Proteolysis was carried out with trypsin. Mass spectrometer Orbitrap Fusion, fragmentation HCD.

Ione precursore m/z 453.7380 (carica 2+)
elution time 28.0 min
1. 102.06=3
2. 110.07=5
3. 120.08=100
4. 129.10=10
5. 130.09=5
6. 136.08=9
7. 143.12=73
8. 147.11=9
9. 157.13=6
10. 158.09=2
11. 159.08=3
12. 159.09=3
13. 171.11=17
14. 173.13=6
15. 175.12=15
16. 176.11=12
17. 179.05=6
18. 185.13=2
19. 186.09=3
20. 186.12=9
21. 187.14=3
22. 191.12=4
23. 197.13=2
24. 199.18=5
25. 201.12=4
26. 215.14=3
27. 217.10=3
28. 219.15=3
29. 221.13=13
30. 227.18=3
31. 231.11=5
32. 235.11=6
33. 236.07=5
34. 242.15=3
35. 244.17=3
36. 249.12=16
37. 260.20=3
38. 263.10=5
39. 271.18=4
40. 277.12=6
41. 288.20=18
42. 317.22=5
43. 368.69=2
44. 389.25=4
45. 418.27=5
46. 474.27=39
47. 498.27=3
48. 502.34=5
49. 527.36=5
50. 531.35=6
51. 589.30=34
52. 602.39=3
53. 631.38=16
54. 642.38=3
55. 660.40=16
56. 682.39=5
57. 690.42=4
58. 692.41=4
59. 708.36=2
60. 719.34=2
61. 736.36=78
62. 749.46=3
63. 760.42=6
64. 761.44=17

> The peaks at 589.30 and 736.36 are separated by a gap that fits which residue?
Taking the difference yields 147.06, in agreement with phenylalanine (F), residue mass 147.07.

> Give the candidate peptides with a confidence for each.
AVFDGELR [99%]

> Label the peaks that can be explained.
y1	175.12
y2	288.20
y4	474.27
y5	589.30
y6	736.36
y6^2	368.69
b2	171.11
y1-NH3	158.09
y2-NH3	271.18
y6-NH3	719.34
a2	143.12
internal FD-CO	235.11
internal FD	263.10
imm E	102.06
imm F	120.08